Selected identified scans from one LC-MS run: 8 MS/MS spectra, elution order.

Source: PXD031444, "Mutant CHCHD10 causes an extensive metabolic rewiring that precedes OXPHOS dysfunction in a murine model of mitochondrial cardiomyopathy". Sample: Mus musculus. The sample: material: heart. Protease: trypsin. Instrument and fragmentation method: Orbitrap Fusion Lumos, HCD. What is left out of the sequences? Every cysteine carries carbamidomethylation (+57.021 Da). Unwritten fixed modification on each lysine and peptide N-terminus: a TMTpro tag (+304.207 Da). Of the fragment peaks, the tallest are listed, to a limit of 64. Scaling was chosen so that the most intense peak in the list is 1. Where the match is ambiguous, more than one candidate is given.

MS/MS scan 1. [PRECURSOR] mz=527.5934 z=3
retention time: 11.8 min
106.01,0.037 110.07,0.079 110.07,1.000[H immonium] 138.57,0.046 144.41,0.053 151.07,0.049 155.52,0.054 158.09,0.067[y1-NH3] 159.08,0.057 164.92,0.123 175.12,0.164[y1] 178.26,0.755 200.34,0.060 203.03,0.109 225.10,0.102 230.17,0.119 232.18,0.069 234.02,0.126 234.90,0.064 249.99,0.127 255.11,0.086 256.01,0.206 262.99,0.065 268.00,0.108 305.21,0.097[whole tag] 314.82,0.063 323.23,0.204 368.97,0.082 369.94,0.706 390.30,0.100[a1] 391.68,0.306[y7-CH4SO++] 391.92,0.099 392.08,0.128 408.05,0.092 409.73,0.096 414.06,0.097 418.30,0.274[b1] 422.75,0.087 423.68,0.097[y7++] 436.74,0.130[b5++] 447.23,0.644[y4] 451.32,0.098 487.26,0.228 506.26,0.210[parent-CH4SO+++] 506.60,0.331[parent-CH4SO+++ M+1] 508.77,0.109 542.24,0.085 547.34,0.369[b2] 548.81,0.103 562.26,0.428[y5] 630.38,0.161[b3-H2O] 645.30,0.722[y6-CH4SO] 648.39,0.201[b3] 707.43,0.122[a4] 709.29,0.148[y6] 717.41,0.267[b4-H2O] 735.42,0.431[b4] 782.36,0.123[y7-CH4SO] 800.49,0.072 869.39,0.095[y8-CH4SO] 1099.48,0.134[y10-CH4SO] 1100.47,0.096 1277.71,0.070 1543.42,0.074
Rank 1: IETSHM(ox)DGTNR
ID confidence: secure, 99%
Modified residues: oxidation on M6
Matched intensity: 57%
Observed mass: 1579.758 Da

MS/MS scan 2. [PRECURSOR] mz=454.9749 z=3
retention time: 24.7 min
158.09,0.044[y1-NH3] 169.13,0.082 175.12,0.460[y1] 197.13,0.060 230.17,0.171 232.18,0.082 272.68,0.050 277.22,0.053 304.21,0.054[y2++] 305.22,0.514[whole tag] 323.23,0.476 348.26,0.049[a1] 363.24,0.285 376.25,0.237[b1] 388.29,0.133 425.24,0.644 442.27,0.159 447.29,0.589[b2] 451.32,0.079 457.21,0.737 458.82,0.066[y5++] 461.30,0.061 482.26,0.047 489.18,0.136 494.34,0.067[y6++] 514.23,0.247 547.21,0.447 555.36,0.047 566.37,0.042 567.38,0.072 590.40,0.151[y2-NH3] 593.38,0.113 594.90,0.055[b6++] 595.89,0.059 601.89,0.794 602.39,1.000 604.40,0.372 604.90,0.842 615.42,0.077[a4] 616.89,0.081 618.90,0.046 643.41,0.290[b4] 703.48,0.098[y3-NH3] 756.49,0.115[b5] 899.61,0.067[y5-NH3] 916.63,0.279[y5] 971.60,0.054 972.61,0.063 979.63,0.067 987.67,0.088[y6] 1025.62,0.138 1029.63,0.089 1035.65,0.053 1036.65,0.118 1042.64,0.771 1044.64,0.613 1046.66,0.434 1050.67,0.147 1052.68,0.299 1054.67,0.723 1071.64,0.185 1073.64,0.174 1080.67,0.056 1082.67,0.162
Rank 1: AAPVIKR
ID confidence: secure, 99%
Modified residues: only the fixed ones
Matched intensity: 22%
Observed mass: 1361.903 Da

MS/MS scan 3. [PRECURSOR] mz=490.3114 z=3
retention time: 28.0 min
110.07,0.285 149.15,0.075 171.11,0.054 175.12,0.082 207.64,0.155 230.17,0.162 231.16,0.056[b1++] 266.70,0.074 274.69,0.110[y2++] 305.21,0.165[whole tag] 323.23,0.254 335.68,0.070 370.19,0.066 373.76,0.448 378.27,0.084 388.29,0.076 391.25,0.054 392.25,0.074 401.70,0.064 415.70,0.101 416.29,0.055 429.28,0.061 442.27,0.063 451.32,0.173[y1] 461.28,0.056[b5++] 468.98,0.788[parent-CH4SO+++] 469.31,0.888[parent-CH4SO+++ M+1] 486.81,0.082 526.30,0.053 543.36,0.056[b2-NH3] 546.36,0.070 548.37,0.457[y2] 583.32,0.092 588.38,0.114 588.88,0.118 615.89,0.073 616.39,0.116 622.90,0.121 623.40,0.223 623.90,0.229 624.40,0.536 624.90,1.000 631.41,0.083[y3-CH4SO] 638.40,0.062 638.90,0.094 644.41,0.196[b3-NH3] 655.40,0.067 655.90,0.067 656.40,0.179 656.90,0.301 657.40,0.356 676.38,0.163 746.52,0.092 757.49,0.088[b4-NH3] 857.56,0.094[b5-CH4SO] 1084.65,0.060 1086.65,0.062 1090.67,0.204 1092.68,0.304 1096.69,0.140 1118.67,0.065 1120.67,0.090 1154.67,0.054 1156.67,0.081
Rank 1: RVTIM(ox)PK
ID confidence: probable, 90%
Modified residues: oxidation on M5
Matched intensity: 30%
Observed mass: 1467.912 Da

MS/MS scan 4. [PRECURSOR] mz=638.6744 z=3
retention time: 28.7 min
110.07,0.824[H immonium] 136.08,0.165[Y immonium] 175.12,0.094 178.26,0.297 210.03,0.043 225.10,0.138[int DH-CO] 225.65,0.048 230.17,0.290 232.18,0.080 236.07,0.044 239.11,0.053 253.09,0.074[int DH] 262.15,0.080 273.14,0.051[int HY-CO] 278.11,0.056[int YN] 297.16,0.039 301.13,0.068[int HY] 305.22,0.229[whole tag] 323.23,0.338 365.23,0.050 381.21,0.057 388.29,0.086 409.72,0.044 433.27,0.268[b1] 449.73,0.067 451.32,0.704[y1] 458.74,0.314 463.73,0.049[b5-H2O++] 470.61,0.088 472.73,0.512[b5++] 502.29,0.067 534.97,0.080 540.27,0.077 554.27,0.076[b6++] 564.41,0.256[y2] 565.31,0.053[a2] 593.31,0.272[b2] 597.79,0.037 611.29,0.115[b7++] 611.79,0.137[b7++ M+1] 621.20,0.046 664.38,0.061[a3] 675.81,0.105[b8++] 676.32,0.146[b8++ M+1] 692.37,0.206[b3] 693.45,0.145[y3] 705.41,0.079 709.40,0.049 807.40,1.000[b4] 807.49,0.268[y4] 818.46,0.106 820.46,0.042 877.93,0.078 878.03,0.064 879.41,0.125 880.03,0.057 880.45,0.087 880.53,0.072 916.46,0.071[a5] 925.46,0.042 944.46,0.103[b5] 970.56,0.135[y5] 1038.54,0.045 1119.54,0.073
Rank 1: QCVDHYNEIK
ID confidence: secure, 99%
Modified residues: only the fixed ones
Matched intensity: 65%
Observed mass: 1913.001 Da

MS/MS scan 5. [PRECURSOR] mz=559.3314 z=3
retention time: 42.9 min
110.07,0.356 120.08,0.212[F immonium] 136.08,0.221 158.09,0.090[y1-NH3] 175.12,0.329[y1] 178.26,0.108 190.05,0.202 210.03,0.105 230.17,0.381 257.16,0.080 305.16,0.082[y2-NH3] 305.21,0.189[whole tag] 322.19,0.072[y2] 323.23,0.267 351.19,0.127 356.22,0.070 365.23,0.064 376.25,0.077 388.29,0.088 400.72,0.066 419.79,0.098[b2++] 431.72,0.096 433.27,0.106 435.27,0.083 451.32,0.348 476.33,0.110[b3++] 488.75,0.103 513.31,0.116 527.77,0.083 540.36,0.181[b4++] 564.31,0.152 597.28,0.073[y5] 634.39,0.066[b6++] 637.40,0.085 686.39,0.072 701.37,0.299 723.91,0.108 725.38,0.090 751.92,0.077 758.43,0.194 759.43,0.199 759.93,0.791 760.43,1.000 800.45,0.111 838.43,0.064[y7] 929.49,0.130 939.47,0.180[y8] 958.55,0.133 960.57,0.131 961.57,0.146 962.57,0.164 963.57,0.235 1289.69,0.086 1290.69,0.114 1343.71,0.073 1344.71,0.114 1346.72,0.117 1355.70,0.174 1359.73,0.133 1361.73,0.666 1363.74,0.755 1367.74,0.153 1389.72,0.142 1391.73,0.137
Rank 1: KTIQMGSFR
ID confidence: probable, 90%
Modified residues: only the fixed ones
Matched intensity: 15%
Observed mass: 1674.972 Da

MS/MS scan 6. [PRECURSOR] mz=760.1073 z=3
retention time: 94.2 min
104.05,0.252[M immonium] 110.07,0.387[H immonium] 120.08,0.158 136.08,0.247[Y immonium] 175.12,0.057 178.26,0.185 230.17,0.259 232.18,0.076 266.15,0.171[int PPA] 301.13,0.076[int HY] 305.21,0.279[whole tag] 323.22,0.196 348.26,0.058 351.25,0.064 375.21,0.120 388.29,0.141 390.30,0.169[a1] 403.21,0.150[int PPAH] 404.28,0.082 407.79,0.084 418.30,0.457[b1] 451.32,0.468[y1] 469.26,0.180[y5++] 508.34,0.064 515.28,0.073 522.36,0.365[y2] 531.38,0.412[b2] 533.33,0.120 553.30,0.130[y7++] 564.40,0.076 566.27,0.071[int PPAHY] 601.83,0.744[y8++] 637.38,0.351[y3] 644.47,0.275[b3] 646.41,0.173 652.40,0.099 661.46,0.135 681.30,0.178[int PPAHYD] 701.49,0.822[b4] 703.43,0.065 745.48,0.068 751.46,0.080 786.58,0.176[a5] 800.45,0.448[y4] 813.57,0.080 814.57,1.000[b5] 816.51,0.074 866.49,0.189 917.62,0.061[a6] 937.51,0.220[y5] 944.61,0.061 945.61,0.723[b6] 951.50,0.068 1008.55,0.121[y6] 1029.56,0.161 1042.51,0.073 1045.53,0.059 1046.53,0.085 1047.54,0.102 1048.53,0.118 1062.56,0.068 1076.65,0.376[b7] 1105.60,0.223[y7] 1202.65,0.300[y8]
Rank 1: LILGLMMPPAHYDAK
ID confidence: secure, 99%
Modified residues: only the fixed ones
Matched intensity: 73%
Observed mass: 2277.300 Da

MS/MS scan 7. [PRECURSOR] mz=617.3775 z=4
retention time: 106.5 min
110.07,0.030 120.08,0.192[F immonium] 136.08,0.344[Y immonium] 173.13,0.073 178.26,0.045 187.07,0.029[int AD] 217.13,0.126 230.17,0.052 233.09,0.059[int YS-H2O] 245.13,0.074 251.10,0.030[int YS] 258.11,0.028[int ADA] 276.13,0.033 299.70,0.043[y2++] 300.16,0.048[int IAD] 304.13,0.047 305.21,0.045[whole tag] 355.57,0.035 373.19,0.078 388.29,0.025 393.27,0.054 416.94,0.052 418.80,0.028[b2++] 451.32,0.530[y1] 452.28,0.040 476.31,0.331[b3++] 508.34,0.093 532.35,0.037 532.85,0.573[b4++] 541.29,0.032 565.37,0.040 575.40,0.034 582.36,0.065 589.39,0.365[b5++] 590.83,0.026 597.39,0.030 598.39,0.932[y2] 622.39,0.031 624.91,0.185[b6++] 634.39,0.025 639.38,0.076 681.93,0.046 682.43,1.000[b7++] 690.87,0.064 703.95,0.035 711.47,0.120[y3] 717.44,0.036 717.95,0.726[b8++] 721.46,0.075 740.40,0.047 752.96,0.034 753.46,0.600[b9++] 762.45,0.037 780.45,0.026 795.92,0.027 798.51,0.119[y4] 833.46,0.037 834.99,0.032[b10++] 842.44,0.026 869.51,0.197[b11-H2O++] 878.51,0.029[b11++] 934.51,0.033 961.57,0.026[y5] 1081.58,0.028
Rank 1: KVDIIADAAYSIFK
ID confidence: secure, 99%
Modified residues: only the fixed ones
Matched intensity: 79%
Observed mass: 2465.481 Da

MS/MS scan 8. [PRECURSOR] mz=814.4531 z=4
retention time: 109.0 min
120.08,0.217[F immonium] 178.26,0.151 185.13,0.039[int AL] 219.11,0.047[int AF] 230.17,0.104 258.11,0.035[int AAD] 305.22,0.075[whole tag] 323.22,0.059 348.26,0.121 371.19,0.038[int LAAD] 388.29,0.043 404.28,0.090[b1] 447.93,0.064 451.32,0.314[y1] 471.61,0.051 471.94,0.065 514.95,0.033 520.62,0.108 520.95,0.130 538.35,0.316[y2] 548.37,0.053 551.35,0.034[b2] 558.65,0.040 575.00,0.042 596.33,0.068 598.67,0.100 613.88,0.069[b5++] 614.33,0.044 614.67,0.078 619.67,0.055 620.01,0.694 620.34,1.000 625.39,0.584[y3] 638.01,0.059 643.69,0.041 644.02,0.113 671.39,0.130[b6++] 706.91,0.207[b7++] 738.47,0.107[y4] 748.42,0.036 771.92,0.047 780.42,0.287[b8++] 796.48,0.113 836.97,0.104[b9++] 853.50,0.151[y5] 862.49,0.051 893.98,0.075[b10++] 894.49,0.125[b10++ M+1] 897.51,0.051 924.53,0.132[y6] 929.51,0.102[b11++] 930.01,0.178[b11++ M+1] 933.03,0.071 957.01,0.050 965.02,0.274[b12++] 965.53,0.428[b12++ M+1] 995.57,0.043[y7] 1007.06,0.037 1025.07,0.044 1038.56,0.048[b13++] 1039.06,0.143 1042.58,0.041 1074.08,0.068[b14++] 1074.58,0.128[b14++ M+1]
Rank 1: VFQDKDAM(ox)LNAAFALAADISSK
ID confidence: secure, 99%
Modified residues: oxidation on M8
Matched intensity: 53%
Observed mass: 3253.783 Da